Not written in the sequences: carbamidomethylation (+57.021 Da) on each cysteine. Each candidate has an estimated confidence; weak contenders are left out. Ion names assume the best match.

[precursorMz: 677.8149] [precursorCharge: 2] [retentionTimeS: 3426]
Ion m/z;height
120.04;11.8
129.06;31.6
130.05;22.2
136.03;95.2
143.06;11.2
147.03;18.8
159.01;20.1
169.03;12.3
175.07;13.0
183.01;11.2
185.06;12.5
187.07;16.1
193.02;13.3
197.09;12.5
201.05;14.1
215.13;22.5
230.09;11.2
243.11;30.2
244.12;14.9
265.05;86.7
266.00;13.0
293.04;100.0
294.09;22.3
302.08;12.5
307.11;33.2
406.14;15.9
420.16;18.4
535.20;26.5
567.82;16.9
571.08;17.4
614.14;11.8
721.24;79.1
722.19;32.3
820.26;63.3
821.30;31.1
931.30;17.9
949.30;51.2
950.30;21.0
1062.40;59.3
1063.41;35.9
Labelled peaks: 147.03 y1 +K, 307.11 y2 +C, 420.16 y3 +L, 721.24 y6 +GED, 949.30 y8 +EV, 1062.40 y9 +L, 293.04 b2 +YE, 406.14 b3 +L, 129.06 y1-H2O, 931.30 y8-H2O, 265.05 a2, 535.20 y4 or b4, 820.26 y7 or b7, 722.19 y6 iso1, 950.30 y8 iso1, 1063.41 y9 iso1
Interpretation: YELEVGEDLCK
Chance of being right: 99%
PTMs: only the fixed ones; Share of listed intensity explained: 60%

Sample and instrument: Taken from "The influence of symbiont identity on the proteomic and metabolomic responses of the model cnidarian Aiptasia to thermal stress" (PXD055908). In terms of species, the sample is from Exaiptasia diaphana. Digestion: trypsin. Mass spectrometer Orbitrap Fusion Lumos, fragmentation HCD. Expect fragment mass errors of up to 0.5 m/z.